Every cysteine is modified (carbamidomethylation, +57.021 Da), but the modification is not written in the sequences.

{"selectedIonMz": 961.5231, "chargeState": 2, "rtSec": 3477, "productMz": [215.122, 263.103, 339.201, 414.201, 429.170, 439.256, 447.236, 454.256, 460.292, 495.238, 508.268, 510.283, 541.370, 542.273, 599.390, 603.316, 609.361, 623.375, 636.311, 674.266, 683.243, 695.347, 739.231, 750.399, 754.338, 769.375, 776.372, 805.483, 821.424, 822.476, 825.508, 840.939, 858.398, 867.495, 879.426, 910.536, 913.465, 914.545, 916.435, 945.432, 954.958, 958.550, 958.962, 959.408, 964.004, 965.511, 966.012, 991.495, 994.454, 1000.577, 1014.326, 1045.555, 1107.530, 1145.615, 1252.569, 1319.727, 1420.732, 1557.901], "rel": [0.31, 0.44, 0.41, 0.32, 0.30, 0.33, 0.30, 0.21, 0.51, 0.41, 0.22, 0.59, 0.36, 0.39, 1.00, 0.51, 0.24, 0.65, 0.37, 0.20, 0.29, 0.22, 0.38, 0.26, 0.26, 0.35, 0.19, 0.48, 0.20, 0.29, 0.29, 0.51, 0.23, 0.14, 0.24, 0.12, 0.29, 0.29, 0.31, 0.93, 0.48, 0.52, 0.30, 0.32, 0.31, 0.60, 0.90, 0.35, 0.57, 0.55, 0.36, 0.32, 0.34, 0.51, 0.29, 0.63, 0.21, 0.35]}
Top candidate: GLLGDFFATSSNLPTLIR 90%
Elemental formula: C88H140N22O26 | Precursor mass error: +0.4 ppm | Bonds covered: 5 of 17 | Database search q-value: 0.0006 | Measured neutral mass: 1921.032 Da
Interpreted peaks:
mz,ion
599.390,y5
603.316,b6
821.424,b8
991.495,b10-H2O
1000.577,y9
1319.727,y12
1420.732,b14

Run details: The sample material stems from Arabidopsis thaliana. The study asks how the kinetochore protein KNL2 is degraded in Arabidopsis and tests the role of the APC/C ubiquitin ligase. Tagged KNL2 was affinity-purified from Arabidopsis suspension cells, and the co-purified proteins were identified by gel-based LC-MS/MS to find interaction partners, including ubiquitin-pathway proteins. The sample: extract: IgG bead affinity purification, in-gel tryptic digest. Protease for the digest: trypsin. The measurements were made on maXis.